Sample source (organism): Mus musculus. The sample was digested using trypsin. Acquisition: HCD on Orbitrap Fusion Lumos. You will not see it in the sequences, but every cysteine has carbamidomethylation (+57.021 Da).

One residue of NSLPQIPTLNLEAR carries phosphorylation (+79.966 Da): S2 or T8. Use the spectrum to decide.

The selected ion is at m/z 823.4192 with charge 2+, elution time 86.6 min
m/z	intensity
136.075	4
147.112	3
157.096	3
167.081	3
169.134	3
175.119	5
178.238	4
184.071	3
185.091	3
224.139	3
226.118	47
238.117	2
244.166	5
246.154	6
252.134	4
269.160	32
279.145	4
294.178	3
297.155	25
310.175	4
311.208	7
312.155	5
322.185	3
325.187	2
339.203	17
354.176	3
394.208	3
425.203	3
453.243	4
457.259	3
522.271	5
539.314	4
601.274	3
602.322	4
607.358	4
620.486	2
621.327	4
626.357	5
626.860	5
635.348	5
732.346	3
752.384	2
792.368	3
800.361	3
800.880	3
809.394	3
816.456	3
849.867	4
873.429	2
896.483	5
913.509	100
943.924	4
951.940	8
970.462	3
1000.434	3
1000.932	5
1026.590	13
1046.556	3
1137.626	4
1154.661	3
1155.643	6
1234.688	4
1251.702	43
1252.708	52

It sits on S2: NS(ph)LPQIPTLNLEAR. y8 at 913.509, y9 at 1026.590 and y11 at 1251.702 can be explained by S2 but not by T8.

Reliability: 99%
What each peak is:
ion	m/z
y1	175.119
y2	246.154
y5	602.322
y7	816.456
y8	913.509
y8++	457.259
y9	1026.590
y10	1154.661
y11	1251.702
y11++	626.357
y8-NH3	896.483
y10-NH3	1137.626
y11-NH3	1234.688
b2-H3PO4	184.071
b3-H3PO4	297.155
b4-H3PO4	394.208
b5-H3PO4	522.271
b6-H3PO4	635.348
int PQ	226.118
int LPQ	339.203
int PTLNL	539.314
y11++ isotope	626.860
y11 isotope	1252.708